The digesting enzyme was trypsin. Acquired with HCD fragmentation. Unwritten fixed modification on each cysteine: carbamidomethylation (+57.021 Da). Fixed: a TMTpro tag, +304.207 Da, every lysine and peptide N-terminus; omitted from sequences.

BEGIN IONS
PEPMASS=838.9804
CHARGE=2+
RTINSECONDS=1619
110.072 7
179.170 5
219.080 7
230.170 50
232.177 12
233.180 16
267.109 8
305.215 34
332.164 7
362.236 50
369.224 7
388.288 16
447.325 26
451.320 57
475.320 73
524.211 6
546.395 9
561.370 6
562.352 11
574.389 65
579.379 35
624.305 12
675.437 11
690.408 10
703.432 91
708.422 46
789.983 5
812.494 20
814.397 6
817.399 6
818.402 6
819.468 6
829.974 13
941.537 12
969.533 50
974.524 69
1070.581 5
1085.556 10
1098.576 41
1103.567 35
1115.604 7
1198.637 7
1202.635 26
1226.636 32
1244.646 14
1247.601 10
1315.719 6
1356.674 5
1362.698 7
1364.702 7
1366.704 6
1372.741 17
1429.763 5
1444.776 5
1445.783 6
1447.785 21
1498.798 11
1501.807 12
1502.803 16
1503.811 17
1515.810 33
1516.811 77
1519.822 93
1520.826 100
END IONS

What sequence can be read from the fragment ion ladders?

Precursor: m/z 838.9804; charge: 2+; neutral mass: 1675.946 Da.

y-ion ladder, read starting at the C-terminus, from H2O plus a proton (19.018):
y1 451.320: +432.302 = K(+304.21)
y2 579.379: +128.059 = Q
y3 708.422: +129.043 = E
y5 974.524: +266.102 = a gap that fits E + H (order open)
y6 1103.567: +129.043 = E
y7 1202.635: +99.068 = V
y8 1315.719: +113.084 = L/I
Last y ion to whole peptide (MH+): 361.23 = G with the terminal +304.21

The b ions, taken from the N-terminus, build up from a proton (1.007):
b1 362.236: +361.229 = G with the terminal +304.21
b2 475.320: +113.084 = L/I
b3 574.389: +99.069 = V
b4 703.432: +129.043 = E
b6 969.533: +266.101 = a gap that fits E + H (order open)
b7 1098.576: +129.043 = E
b8 1226.636: +128.060 = Q
Mass difference, last b ion to MH+ minus H2O: 432.31 = K(+304.21)

Combined: GLVE{266.101}EQK. These steps give only the mass of each gap. Each L may be isoleucine.

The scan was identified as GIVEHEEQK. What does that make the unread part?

- HE: calculated 266.102, observed 266.101
The peptide's calculated mass is 1675.939 Da.

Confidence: very strong
Marked peaks: 703.432 b4+, 475.320 b2+, 974.524 y5+, 574.389 b3+, 451.320 y1+, 969.533 b6+, 362.236 b1+, 708.422 y3+, 1098.576 b7+, 579.379 y2+, 1103.567 y6+, 305.215 whole tag, 1226.636 b8+, 447.325 a2+, 1202.635 y7+, 829.974 parent-H2O++, 941.537 a6+, 562.352 y2-NH3+, 675.437 a4+, 1085.556 y6-H2O+, 690.408 y3-H2O+, 546.395 a3+, 267.109 internal-EH, 110.072 H immonium, 1198.637 a8+, 524.211 internal-HEEQ, 1315.719 y8+, 561.370 y2-H2O+, 1070.581 a7+